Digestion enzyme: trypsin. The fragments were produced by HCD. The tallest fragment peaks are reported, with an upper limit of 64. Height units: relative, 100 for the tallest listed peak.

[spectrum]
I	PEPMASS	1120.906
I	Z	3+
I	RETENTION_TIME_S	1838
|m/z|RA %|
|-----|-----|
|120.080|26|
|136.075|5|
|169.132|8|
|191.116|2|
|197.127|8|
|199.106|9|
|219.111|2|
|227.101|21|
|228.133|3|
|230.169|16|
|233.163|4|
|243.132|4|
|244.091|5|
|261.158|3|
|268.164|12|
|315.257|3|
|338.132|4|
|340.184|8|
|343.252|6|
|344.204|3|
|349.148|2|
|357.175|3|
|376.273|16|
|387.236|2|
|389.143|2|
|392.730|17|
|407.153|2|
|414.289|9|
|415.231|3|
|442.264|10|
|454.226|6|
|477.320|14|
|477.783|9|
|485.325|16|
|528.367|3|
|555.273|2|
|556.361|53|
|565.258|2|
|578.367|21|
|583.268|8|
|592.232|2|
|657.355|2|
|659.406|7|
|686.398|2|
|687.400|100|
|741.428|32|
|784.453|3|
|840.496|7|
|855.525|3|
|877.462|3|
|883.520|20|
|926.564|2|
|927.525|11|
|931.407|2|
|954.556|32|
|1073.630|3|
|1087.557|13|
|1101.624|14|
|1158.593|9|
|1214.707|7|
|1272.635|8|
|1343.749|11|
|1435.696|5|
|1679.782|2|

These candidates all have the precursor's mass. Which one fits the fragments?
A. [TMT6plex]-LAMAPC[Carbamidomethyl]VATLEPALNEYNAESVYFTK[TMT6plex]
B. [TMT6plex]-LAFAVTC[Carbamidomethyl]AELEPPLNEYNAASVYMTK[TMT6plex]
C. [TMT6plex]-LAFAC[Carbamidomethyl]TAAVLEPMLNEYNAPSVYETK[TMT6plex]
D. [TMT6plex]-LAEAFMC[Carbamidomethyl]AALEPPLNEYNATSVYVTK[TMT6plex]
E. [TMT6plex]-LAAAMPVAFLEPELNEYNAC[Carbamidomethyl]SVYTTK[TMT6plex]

It's E: [TMT6plex]-LAAAMPVAFLEPELNEYNAC[Carbamidomethyl]SVYTTK[TMT6plex].

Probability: 99%
Labelled peaks:
687.400  b5
556.361  b4
954.556  b8
741.428  y4
120.080  imm(F)
578.367  y3
227.101  internal-EP
883.520  b7
485.325  b3
376.273  y1
230.169  intact tag
1101.624  b9
477.320  y2
1087.557  y7
268.164  internal-PVA
927.525  y6
1343.749  b11
1158.593  y8
414.289  b2
199.106  internal-EP-CO
583.268  internal-PELNE
1272.635  y9
340.184  internal-LEP
197.127  internal-PV
169.132  internal-PV-CO
659.406  a5
840.496  y5
1214.707  b10
343.252  b1
454.226  internal-PELN
1435.696  y10
244.091  internal-NE
136.075  imm(Y)
233.163  internal-FL-CO
243.132  internal-LE
855.525  a7
784.453  b6
1073.630  a9
528.367  a4
357.175  internal-ELN
315.257  a1
415.231  internal-PVAF
261.158  internal-FL
228.133  internal-LN
407.153  internal-NEY
219.111  internal-AF
926.564  a8
349.148  internal-YNA
191.116  internal-AF-CO
657.355  internal-PVAFLE
389.143  internal-NEY-H2O